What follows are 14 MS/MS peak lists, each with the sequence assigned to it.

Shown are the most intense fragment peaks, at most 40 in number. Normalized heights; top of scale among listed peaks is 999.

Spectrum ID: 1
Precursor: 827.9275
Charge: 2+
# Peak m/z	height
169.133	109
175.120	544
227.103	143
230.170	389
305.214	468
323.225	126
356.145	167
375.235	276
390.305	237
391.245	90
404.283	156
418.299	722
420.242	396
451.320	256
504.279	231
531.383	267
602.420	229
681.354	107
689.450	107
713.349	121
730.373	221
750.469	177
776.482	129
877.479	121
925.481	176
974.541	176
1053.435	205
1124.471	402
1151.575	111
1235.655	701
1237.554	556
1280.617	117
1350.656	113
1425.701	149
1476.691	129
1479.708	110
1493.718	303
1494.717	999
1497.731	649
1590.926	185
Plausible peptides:
1. [+304.2071]-LLASSC[+45.9877]PEELSR (90%)
Species: Mus musculus
Ion assignments:
y1: 175.12
internal PE: 227.10
cleaved tag: 305.21
internal PEE: 356.15
y3: 375.24
a1: 390.31
b1: 418.30
y4: 504.28
b2: 531.38
b3: 602.42
b4: 689.45
y6-NH3: 713.35
y6: 730.37
b5: 776.48
b6: 925.48
y9: 1053.44
y10: 1124.47
b8: 1151.58
y11: 1237.55
b9: 1280.62

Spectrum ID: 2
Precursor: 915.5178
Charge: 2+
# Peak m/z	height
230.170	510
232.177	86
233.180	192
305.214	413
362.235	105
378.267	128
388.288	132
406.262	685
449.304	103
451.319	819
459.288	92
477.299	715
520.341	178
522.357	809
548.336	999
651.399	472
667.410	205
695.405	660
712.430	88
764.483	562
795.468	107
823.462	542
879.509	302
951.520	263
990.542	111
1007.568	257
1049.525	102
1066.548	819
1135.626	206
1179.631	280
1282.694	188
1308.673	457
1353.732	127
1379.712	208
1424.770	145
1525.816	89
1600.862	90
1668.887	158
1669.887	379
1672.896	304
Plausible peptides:
1. [TMTpro]-TAAFQQDLEAK[TMTpro] (99%)
Mods: a TMTpro tag on the N-terminus and a TMTpro tag on K11
Error: +1.7 ppm
Matched intensity: 84%
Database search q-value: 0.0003
Species: Mus musculus
Residues the ladder does not order: none
Ion assignments:
cleaved tag: 305.21
a1: 378.27
b1: 406.26
a2: 449.30
y1: 451.32
b2-H2O: 459.29
b2: 477.30
a3: 520.34
y2: 522.36
b3: 548.34
y3: 651.40
a4: 667.41
b4: 695.41
y4: 764.48
a5: 795.47
b5: 823.46
y5: 879.51
b6: 951.52
y6-NH3: 990.54
y6: 1007.57
b7-NH3: 1049.53
b7: 1066.55
y7: 1135.63
b8: 1179.63
y8: 1282.69
b9: 1308.67
y9: 1353.73
b10: 1379.71
y10: 1424.77

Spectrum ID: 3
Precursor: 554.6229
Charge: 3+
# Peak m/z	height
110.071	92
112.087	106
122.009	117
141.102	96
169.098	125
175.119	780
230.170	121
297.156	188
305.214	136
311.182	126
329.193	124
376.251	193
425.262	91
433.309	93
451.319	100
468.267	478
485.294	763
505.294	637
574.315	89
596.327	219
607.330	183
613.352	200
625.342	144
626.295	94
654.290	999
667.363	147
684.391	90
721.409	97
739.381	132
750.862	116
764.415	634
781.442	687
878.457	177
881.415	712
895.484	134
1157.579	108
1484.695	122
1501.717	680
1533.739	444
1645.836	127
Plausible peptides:
1. [+304.2071]-AEC[+45.9877]LNPAQPGRR (90%)
Species: Mus musculus
Ion assignments:
imm(R-NH3): 112.09
internal PA-CO: 141.10
internal PA: 169.10
y1: 175.12
internal PAQ: 297.16
cleaved tag: 305.21
internal PGR: 311.18
b1: 376.25
y4-NH3: 468.27
y4: 485.29
b2: 505.29
y5-NH3: 596.33
internal PAQPGR: 607.33
y5: 613.35
a3: 626.30
b3: 654.29
y6-NH3: 667.36
y6: 684.39
y7-NH3: 764.42
y7: 781.44
y8-NH3: 878.46
b5: 881.42
y8: 895.48

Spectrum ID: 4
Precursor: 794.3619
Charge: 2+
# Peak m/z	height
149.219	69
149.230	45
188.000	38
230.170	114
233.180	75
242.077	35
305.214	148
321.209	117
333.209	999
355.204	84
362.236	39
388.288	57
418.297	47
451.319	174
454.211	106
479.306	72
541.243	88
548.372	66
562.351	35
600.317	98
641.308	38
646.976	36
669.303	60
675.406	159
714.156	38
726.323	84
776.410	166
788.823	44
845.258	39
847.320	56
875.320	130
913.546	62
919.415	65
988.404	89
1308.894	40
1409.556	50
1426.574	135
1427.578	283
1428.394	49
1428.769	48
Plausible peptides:
1. [+304.2071]-C[+45.9877]SQGC[+45.9877]IC[+45.9877]K[+304.2071] (90%)
Species: Mus musculus
Ion assignments:
cleaved tag: 305.21
y1: 451.32
b1: 454.21
b2: 541.24
y2: 600.32
a3: 641.31
b3: 669.30
b4: 726.32
a5: 847.32
b5: 875.32
y5: 919.42
b6: 988.40

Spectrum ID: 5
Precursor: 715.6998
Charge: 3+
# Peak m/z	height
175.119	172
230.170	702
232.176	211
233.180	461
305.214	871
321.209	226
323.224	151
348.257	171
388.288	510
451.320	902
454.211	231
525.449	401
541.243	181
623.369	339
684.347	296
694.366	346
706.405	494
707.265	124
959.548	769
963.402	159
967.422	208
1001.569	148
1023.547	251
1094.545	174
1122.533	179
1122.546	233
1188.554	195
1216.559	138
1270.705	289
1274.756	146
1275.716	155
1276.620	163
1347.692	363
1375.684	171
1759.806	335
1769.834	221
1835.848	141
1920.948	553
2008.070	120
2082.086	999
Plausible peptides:
1. [+304.2071]-C[+45.9877]SC[+45.9877]K[+304.2071]PGVM[+15.9949]GDK[+304.2071] (90%)
Species: Mus musculus
Ion assignments:
cleaved tag: 305.21
y1: 451.32
b1: 454.21
b2: 541.24
y3: 623.37
p-CH4SO 3+: 694.37
y4-CH4SO: 706.41
y7-CH4SO: 959.55
y7: 1023.55
a4: 1094.55
b4: 1122.55
b6: 1276.62
a7: 1347.69
b7: 1375.68

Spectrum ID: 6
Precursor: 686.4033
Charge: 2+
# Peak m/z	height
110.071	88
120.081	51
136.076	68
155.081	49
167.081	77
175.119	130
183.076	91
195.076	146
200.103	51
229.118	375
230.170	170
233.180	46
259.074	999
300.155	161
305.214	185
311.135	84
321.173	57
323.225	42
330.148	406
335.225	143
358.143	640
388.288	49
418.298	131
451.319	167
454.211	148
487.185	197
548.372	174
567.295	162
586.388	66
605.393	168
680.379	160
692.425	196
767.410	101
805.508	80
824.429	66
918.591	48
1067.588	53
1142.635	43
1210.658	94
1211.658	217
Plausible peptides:
1. [+304.2071]-C[+45.9877]LLSGPK[+304.2071] (90%)
Species: Mus musculus
Ion assignments:
cleaved tag: 305.21
y1: 451.32
b1: 454.21
y2: 548.37
b2: 567.30
y3: 605.39
b3: 680.38
y4: 692.43
b4: 767.41
y5: 805.51
b5: 824.43
y6: 918.59

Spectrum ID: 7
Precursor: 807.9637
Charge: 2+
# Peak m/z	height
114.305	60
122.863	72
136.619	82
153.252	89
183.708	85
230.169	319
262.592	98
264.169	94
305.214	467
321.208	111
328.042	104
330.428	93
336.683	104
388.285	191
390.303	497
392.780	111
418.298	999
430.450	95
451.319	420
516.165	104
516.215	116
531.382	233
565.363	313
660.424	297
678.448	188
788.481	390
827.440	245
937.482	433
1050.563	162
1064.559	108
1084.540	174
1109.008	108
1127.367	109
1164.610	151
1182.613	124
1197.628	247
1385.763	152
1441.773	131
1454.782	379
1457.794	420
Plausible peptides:
1. [+304.2071]-IIEQC[+45.9877]LNK[+304.2071] (90%)
Species: Mus musculus
Ion assignments:
cleaved tag: 305.21
a1: 390.30
b1: 418.30
y1: 451.32
b2: 531.38
y2: 565.36
b3: 660.42
y3: 678.45
b4: 788.48
y4: 827.44
b5: 937.48
b6: 1050.56
y6: 1084.54
b7: 1164.61
y7: 1197.63

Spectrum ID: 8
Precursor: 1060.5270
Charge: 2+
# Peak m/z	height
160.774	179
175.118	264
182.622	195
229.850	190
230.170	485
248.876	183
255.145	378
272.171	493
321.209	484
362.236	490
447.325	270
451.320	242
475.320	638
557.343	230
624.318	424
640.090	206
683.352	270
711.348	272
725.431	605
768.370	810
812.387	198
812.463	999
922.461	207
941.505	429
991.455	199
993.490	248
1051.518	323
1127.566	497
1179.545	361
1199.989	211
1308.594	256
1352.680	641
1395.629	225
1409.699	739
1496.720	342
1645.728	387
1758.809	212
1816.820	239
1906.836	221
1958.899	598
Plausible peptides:
1. [+304.2071]-GLC[+45.9877]SGPGAGEESPAATLPR (90%)
Species: Mus musculus
Ion assignments:
y1: 175.12
y2-NH3: 255.15
y2: 272.17
b1: 362.24
a2: 447.33
b2: 475.32
y5: 557.34
b3: 624.32
a4: 683.35
b4: 711.35
y7: 725.43
b5: 768.37
y8: 812.46
y9: 941.51
b8: 993.49
p-H2O 2+: 1051.52
y11: 1127.57
b10: 1179.55
b11: 1308.59
y14: 1352.68
b12: 1395.63
y15: 1409.70
y16: 1496.72
y17: 1645.73
y18: 1758.81

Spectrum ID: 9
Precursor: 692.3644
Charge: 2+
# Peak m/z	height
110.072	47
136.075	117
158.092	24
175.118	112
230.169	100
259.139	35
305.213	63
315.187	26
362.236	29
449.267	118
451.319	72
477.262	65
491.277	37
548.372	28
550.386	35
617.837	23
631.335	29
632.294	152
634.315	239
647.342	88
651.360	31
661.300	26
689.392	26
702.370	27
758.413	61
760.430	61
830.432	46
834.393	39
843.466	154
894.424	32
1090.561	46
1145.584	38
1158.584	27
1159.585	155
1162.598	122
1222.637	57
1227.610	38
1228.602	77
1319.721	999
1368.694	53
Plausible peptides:
1. [TMTpro]-GDM[Oxidation]AAQITTR (99%)
Mods: a TMTpro tag on the N-terminus and oxidation on M3
Error: -0.4 ppm
Matched intensity: 23%
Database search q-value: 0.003
Species: Mus musculus
Residues the ladder does not order: A5-Q6, I7-T9
Ion assignments:
y1-NH3: 158.09
y1: 175.12
y2-NH3: 259.14
cleaved tag: 305.21
b1: 362.24
a2: 449.27
b2: 477.26
b4-CH4SO: 631.34
y6: 689.39
b5-CH4SO: 702.37
y7: 760.43
b6-CH4SO: 830.43
y8-CH4SO: 843.47
b6: 894.42

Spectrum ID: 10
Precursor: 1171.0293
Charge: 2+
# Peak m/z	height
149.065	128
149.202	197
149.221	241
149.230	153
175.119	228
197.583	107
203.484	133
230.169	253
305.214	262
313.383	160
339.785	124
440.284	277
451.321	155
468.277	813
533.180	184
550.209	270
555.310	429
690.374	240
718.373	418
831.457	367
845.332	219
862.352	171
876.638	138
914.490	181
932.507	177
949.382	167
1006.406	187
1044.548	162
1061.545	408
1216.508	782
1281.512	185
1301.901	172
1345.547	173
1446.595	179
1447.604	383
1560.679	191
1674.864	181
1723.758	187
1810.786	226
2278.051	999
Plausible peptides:
1. [+304.2071]-YSYLTEPSM[+15.9949]SPQSPC[+45.9877]ER (90%)
Species: Mus musculus
Ion assignments:
y1: 175.12
cleaved tag: 305.21
a1: 440.28
b1: 468.28
y4-NH3: 533.18
y4: 550.21
b2: 555.31
a3: 690.37
b3: 718.37
b4: 831.46
y7-NH3: 845.33
y7: 862.35
b5-H2O: 914.49
b5: 932.51
y8: 949.38
b6: 1061.55
y11-CH4SO: 1216.51
y12-CH4SO: 1345.55
y13-CH4SO: 1446.60

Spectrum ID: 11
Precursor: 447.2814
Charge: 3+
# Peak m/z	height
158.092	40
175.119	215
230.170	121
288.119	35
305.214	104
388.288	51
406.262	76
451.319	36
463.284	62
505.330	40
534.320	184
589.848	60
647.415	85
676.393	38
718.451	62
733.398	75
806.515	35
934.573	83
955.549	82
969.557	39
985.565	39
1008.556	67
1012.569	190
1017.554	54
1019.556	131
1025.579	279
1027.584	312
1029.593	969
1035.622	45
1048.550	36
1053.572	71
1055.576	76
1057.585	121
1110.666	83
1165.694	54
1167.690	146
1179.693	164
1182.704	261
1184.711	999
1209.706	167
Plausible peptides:
1. [TMTpro]-TGAAAGK[TMTpro]R (99%)
Mods: a TMTpro tag on the N-terminus and a TMTpro tag on K7
Error: -0.4 ppm
Matched intensity: 17%
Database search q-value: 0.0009
Species: Mus musculus
Residues the ladder does not order: G6-K7
Ion assignments:
y1-NH3: 158.09
y1: 175.12
cleaved tag: 305.21
b1: 406.26
b2: 463.28
b3: 534.32
y3-NH3: 647.42
b5: 676.39
y4-NH3: 718.45
y5: 806.52
y7: 934.57

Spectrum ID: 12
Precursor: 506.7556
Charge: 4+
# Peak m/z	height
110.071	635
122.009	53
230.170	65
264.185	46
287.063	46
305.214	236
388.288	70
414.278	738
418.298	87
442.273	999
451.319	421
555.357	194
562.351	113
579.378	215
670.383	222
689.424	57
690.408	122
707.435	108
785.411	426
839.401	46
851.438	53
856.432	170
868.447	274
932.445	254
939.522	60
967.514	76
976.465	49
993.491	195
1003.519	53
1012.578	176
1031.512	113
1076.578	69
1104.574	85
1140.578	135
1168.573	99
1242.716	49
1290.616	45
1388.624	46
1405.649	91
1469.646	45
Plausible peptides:
1. [+304.2071]-HLDDM[+15.9949]VHC[+45.9877]QQK[+304.2071] (90%)
Species: Mus musculus
Ion assignments:
imm(H): 110.07
internal HC[+45.9877]: 287.06
cleaved tag: 305.21
a1: 414.28
b1: 442.27
y1: 451.32
b2: 555.36
y2-NH3: 562.35
y2: 579.38
b3: 670.38
y3-H2O: 689.42
y3-NH3: 690.41
y3: 707.44
b4: 785.41
y4-NH3: 839.40
y4: 856.43
b5-CH4SO: 868.45
b5: 932.45
b6-CH4SO: 967.51
y5-NH3: 976.47
y5: 993.49
a6: 1003.52
b6: 1031.51
b7-CH4SO: 1104.57
a7: 1140.58
b7: 1168.57
y8-CH4SO: 1290.62
y9-CH4SO: 1405.65
y9: 1469.65

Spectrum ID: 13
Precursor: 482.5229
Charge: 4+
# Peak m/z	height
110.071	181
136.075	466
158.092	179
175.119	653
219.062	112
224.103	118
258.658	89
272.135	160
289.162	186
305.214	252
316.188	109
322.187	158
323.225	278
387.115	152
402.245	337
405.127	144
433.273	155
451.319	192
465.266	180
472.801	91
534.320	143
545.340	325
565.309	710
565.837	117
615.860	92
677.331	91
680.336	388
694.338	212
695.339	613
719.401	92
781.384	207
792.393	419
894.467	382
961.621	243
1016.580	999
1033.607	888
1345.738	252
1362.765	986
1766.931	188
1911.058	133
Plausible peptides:
1. [TMTpro]-RLSRTDLTDYLNR (99%)
Mods: a TMTpro tag on the N-terminus
Error: +0.9 ppm
Matched intensity: 61%
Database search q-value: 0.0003
Species: Mus musculus
Residues the ladder does not order: R1-D6
Ion assignments:
imm(Y): 136.08
y1-NH3: 158.09
y1: 175.12
y2-NH3: 272.14
y2: 289.16
cleaved tag: 305.21
y3: 402.25
y4: 565.31
b8-NH3 2+: 615.86
y5: 680.34
y6: 781.38
y7: 894.47
b6-NH3: 1016.58
b6: 1033.61
b9-NH3: 1345.74
b9: 1362.77

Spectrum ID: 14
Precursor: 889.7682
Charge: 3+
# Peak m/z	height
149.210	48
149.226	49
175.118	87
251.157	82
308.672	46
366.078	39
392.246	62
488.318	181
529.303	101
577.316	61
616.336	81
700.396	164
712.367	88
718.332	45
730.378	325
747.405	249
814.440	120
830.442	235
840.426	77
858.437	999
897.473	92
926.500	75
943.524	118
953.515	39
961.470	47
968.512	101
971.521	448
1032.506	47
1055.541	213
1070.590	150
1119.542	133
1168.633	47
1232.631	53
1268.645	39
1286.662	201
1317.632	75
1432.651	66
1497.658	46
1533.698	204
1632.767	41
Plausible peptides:
1. [+304.2071]-SHSNQLVTDC[+45.9877]ISAM[+15.9949]NPDTVLR (90%)
Species: Mus musculus
Ion assignments:
y1: 175.12
b3 2+: 308.67
internal TDC[+45.9877]: 366.08
b1: 392.25
y4: 488.32
b2: 529.30
b8-H2O 2+: 577.32
b3: 616.34
y6: 700.40
b4-H2O: 712.37
b10 2+: 718.33
b4: 730.38
y7: 814.44
a5: 830.44
b5-H2O: 840.43
b5: 858.44
y8-CH4SO: 897.47
a6: 943.52
b6-H2O: 953.52
y8: 961.47
y9-CH4SO: 968.51
b6: 971.52
y9: 1032.51
y10-CH4SO: 1055.54
b7: 1070.59
y10: 1119.54
y11-CH4SO: 1168.63
y11: 1232.63
b9-H2O: 1268.65
b9: 1286.66
y12-CH4SO: 1317.63
y13-CH4SO: 1432.65
y14-CH4SO: 1533.70
y15-CH4SO: 1632.77

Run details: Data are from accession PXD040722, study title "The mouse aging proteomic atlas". Source organism: Mus musculus. Protease: trypsin. The measurements were made on Orbitrap Fusion Lumos.